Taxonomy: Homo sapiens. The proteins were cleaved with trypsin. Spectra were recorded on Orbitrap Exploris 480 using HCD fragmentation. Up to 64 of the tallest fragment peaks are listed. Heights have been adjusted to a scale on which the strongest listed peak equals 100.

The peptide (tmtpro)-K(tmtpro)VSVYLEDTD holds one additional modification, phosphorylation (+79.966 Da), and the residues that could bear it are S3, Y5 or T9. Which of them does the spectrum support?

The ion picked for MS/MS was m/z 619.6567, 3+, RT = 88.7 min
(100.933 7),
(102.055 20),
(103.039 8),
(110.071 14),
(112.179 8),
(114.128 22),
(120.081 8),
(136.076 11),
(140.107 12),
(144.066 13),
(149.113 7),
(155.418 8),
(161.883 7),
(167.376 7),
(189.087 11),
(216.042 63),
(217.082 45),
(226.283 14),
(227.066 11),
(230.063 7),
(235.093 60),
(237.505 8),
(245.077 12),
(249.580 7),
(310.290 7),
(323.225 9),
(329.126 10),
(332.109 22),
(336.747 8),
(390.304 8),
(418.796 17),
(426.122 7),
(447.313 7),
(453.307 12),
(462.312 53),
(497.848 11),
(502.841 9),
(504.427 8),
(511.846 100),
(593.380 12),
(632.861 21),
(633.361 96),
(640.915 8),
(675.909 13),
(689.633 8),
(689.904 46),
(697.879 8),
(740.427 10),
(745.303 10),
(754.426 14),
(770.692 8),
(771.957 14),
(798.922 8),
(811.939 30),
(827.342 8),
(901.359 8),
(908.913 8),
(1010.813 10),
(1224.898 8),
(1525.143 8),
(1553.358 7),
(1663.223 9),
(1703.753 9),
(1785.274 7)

Ion(s) b3^2+ at 462.312 and b4^2+ at 511.846: match for Y5, no match for S3. The modification must be on Y5, not on T9, to fit y2 at 235.093, b5^2+ at 633.361 and b6^2+ at 689.904. Site assignment: Y5 ((tmtpro)-K(tmtpro)VSVY(ph)LEDTD).

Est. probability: 98%
Ion assignments:
- y2, 235.093
- b2^2+, 418.796
- b3^2+, 462.312
- b4^2+, 511.846
- b5^2+, 633.361
- b6^2+, 689.904
- b7^2+, 754.426
- b8^2+, 811.939
- y2-H2O, 217.082
- y3-H2O, 332.109
- b3-H2O^2+, 453.307
- b4-H2O^2+, 502.841
- int ED-H2O, 227.066
- int ED, 245.077
- imm. E, 102.055
- imm. Y, 136.076
- imm. Y(ph), 216.042